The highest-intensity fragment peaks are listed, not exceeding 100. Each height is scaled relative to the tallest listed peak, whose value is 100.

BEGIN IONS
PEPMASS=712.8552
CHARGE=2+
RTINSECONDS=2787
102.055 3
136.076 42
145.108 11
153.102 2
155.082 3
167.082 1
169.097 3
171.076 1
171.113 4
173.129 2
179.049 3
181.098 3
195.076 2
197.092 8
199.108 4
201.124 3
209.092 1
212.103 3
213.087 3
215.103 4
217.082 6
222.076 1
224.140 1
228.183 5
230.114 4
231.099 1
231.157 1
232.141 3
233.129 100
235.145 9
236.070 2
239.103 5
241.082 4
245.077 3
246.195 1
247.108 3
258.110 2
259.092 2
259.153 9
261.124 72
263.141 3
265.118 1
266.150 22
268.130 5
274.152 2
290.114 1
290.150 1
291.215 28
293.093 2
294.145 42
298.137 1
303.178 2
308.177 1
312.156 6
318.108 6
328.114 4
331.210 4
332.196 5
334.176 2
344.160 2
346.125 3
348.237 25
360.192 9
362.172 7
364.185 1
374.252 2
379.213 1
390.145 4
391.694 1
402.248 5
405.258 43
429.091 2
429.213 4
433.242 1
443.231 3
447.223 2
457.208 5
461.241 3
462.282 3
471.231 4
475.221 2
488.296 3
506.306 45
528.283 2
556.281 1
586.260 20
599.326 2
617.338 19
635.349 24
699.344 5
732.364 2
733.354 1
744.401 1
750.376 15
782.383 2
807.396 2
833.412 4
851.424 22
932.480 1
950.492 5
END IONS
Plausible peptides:
  [+42.0106]-ATPYVTDETGGK[+144.1021]: near certain, 99%
Modifications: acetylation on the N-terminus and an iTRAQ 4-plex tag on K12; Molecular formula: C59[13C]3H97N14[15N]O23; Theoretical neutral mass: 1423.6953 Da; Precursor error: +0.4 ppm; Matched intensity: 77%; Measured neutral mass: 1423.696 Da
Annotated peaks:
291.215 → y1
348.237 → y2
405.258 → y3
506.306 → y4
635.349 → y5
750.376 → y6
851.424 → y7
950.492 → y8
215.103 → b2
312.156 → b3
475.221 → b4
331.210 → y2-NH3
488.296 → y4-H2O
617.338 → y5-H2O
732.364 → y6-H2O
733.354 → y6-NH3
833.412 → y7-H2O
932.480 → y8-H2O
197.092 → b2-H2O
294.145 → b3-H2O
457.208 → b4-H2O
556.281 → b5-H2O
447.223 → a4
171.113 → int. TP-CO
173.129 → int. VT-CO
181.098 → int. TP-H2O
199.108 → int. TP
201.124 → int. VT
213.087 → int. ET-H2O
217.082 → int. TD
231.099 → int. ET
233.129 → int. PY-CO
235.145 → int. YV-CO
245.077 → int. DE
261.124 → int. PY
263.141 → int. YV
328.114 → int. TDE-H2O
344.160 → int. TPY-H2O
346.125 → int. TDE
360.192 → int. PYV
362.172 → int. TPY
364.185 → int. YVT
461.241 → int. TPYV
102.055 → imm(E)
136.076 → imm(Y)
145.108 → intact tag

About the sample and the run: The sample under study is from Homo sapiens. Cleavage enzyme: trypsin. Mass spectrometer used: LTQ Orbitrap Velos.